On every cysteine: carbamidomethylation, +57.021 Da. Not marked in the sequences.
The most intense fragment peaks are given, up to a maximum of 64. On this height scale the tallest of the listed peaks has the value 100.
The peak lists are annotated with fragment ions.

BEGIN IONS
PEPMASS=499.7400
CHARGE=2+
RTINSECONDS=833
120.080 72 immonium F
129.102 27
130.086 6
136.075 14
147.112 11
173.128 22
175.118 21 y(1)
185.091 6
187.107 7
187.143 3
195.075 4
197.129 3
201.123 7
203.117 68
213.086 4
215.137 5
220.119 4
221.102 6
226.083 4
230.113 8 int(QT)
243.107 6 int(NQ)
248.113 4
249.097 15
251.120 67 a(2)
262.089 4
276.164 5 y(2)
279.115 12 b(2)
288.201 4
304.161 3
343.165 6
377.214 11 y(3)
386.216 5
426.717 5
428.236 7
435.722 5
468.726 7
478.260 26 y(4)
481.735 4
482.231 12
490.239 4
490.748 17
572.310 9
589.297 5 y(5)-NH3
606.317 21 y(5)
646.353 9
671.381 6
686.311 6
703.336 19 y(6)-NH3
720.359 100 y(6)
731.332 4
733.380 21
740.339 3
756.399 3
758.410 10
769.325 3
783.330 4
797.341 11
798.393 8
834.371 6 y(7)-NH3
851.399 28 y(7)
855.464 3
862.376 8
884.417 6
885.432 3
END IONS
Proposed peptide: FMNQTTTR
How sure: 99%
Other possibilities: none in contention
Elemental formula: C41H67N13O14S; Theoretical neutral mass: 997.4651 Da; Precursor mass error: +0.3 ppm; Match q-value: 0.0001; Protein: MMS19 nucleotide excision repair protein (mms-19, O76384)

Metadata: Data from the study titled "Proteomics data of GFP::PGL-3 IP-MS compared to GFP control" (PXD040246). Origin (species): Caenorhabditis elegans. Proteolytic enzyme: trypsin. Fragmentation: HCD; instrument: Orbitrap Exploris 480.